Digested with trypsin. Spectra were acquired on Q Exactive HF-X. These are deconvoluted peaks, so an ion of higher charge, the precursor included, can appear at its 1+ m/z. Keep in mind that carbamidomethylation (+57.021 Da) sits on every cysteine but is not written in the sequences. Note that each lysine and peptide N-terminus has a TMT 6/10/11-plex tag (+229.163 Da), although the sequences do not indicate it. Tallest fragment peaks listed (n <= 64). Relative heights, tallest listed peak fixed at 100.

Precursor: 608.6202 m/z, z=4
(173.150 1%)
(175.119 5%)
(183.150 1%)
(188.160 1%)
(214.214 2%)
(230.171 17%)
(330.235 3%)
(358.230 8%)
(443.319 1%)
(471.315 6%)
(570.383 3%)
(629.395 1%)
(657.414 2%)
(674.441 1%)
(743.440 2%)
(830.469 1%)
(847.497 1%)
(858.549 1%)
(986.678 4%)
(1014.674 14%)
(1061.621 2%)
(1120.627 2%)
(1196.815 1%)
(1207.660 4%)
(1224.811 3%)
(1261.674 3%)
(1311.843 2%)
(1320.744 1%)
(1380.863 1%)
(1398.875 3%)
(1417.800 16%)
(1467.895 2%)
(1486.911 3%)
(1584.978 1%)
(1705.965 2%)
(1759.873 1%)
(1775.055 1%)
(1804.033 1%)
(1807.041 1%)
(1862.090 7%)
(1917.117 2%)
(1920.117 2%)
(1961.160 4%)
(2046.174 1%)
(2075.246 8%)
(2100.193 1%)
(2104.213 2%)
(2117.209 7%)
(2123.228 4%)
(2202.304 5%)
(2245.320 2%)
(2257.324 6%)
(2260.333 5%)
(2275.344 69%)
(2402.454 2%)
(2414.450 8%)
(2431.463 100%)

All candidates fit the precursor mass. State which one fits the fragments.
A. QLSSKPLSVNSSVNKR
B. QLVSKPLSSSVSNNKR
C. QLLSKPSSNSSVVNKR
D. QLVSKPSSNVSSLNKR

(B)
In terms of matched b and y ions, the counts are 6 for A, 18 for B, 5 for C and 12 for D.

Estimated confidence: 99%
Explained peaks: y1+ (175.119); y5+ (847.497); y8+ (1120.627); y9+ (1207.660); y10+ (1320.744); y11+ (1417.800); y12+ (1775.055); y13+ (1862.090); y14+ (1961.160); b1+ (358.230); b2+ (471.315); b3+ (570.383); b4+ (657.414); b5+ (1014.674); b7+ (1224.811); b8+ (1311.843); b9+ (1398.875); b11+ (1584.978); y3-NH3+ (629.395); y4-NH3+ (743.440); y5-NH3+ (830.469); b9-H2O+ (1380.863); b10-H2O+ (1467.895); a1+ (330.235); a2+ (443.319); a5+ (986.678); a7+ (1196.815); precursor+ (2431.463); whole tag (230.171)